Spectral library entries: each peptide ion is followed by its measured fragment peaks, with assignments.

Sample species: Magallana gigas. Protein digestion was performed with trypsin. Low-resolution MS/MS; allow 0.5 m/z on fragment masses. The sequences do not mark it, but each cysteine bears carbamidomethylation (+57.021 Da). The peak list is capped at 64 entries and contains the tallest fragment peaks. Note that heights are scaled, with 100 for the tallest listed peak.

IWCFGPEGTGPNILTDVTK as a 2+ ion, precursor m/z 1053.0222
454.5|18
460.3|18 (b3)
462.4|10 (y4)
563.3|16 (y5)
636.2|11
664.4|19 (b5)
676.5|38 (y6)
741.1|11 (y15-H2O^2)
749.8|13
797.8|75
798.6|36
823.4|11 (y16^2)
885.8|19
890.5|27 (b7)
894.6|40
903.7|99 (y8 or y17^2)
932.5|25
933.5|14
947.4|13 (b8)
958.5|10
996.7|21 (y18^2)
1000.6|43 (y9)
1001.6|10 (y9 isotope)
1019.3|21
1020.1|20
1022.5|13
1030.5|36 (b9-H2O)
1031.5|13 (b9-H2O isotope)
1034.7|35
1035.6|33
1036.7|13
1070.7|10
1087.5|16 (b10-H2O)
1141.0|16
1146.7|26
1147.7|15
1158.7|32 (y11)
1184.7|31
1197.7|10 (y12-H2O)
1215.7|53 (y12)
1216.7|20 (y12 isotope)
1222.6|14
1245.7|12
1258.1|13
1411.7|11 (b13-H2O)
1417.7|17
1418.8|13
1423.7|16
1429.7|19 (b13)
1441.8|64 (y14)
1442.8|32 (y14 isotope)
1480.8|11 (y15-H2O)
1481.8|10
1498.8|62 (y15)
1499.8|40 (y15 isotope)
1522.9|100
1542.8|12 (b14)
1561.8|17
1562.8|13
1594.8|13
1637.0|14
1645.9|45 (y16)
1646.9|20 (y16 isotope)
1653.0|11
Est. probability: 0.99